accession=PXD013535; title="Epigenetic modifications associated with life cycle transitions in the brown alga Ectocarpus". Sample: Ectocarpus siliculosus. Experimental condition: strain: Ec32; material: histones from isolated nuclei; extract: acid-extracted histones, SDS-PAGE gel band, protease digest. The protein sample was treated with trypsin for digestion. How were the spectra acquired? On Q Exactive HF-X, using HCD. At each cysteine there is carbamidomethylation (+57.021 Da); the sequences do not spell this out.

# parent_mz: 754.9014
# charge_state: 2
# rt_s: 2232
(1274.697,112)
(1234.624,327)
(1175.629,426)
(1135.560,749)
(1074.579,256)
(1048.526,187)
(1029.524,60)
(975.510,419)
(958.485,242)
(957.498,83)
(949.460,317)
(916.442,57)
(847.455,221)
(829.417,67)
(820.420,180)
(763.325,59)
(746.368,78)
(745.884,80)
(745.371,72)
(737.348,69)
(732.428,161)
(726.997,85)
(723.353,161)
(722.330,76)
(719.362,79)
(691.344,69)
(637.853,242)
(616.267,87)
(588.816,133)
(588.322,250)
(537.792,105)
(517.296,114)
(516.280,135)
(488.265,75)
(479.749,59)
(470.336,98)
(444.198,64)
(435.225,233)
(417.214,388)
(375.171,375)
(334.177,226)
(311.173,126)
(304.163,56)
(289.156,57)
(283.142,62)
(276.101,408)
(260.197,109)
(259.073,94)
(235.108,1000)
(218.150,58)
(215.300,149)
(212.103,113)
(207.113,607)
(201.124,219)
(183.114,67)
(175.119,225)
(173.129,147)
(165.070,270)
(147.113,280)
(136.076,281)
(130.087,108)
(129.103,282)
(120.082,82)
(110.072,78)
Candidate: SFVTVQDSKEQLK
Assignment confidence: secure, 99%
Close rivals: nothing close
Formula: C66H109N17O23
Calculated mass: 1507.7882 Da
Error: +0.0 ppm
Explained intensity: 55%
Bond coverage: 9 of 12
Organism: Ectocarpus siliculosus
Residues whose order the peaks leave open: S1-F2, S8-K9, E10-Q11
Marked peaks: 147.113 [y(1)], 260.197 [y(2)], 517.296 [y(4)], 732.428 [y(6)], 847.455 [y(7)], 975.510 [y(8)], 488.265 [y(8)^2], 1074.579 [y(9)], 537.792 [y(9)^2], 1175.629 [y(10)], 588.322 [y(10)^2], 1274.697 [y(11)], 637.853 [y(11)^2], 235.108 [b(2)], 334.177 [b(3)], 435.225 [b(4)], 129.103 [y(1)-H2O], 130.087 [y(1)-NH3], 957.498 [y(8)-H2O], 958.485 [y(8)-NH3], 479.749 [y(8)-NH3^2], 417.214 [b(4)-H2O], 516.280 [b(5)-H2O], 207.113 [a(2)], 173.129 [VT-CO internal], 183.114 [VT-H2O internal], 201.124 [VT internal], 120.082 [imm(F)]